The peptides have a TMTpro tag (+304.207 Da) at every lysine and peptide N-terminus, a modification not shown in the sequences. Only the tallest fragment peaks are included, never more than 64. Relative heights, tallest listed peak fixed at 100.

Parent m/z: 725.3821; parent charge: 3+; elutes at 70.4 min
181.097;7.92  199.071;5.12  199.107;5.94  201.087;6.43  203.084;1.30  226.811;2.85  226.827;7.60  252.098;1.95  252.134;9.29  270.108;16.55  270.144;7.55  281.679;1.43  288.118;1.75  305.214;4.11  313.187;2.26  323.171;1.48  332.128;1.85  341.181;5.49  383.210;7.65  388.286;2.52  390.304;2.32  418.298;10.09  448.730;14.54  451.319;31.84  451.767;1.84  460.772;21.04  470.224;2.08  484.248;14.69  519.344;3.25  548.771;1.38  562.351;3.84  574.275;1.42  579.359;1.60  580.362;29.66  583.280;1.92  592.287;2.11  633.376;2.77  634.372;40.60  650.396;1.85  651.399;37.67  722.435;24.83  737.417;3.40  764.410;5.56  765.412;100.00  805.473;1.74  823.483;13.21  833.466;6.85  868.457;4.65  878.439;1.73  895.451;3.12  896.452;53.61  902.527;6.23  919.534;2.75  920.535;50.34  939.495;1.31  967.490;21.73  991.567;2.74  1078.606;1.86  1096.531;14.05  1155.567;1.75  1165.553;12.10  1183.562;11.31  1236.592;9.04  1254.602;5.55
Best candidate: ITDMMAESAPTAAEK, probability 99%
Chemical formula: C80[13C]14H158N18[15N]4O31S2
Calculated mass: 2173.1256 Da
Intensity explained: 87%
Bonds covered: 14 of 14
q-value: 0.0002
From protein: Flagellar motor switch protein FliG C-terminal domain-containing protein (B9G79_14110, A0A1Z3NB04)
Position in protein: 103-117
Observed mass: 2173.124 Da
Order not fixed by the main ion series: none
Fragment assignments: PT-H2O internal = 181.10, PT internal = 199.11, AE internal = 201.09, MA internal = 203.08, APT-H2O internal = 252.13, AES-H2O internal = 270.11, APT internal = 270.14, y2-H2O++ = 281.68, AES internal = 288.12, tag ion = 305.21, MAE internal = 332.13, APTA internal = 341.18, a1+ = 390.30, b1+ = 418.30, y1+ = 451.32, y6-H2O++ = 451.77, y6++ = 460.77, PTAAE internal = 470.22, b2+ = 519.34, y2-H2O+ = 562.35, y2+ = 580.36, b3+ = 634.37, y3+ = 651.40, y4+ = 722.44, a4+ = 737.42, b4+ = 765.41, y5-H2O+ = 805.47, y5+ = 823.48, a5+ = 868.46, b5-H2O+ = 878.44, b5+ = 896.45, y6-H2O+ = 902.53, y6+ = 920.54, a6+ = 939.50, b6+ = 967.49, y7+ = 991.57, y8+ = 1078.61, b7+ = 1096.53, a8+ = 1155.57, b8-H2O+ = 1165.55, b8+ = 1183.56, b9-H2O+ = 1236.59, b9+ = 1254.60

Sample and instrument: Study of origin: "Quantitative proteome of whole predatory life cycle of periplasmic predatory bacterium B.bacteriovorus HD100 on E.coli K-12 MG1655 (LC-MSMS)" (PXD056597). The analysed material came from Bdellovibrio bacteriovorus HD100. Experimental condition: strain: HD100 and K-12 MG1655; material: cell pellet; genotype: wild type; medium: Ca/HEPES buffer. Proteins were subjected to digestion with trypsin. Mass spectrometer: Orbitrap Fusion Lumos.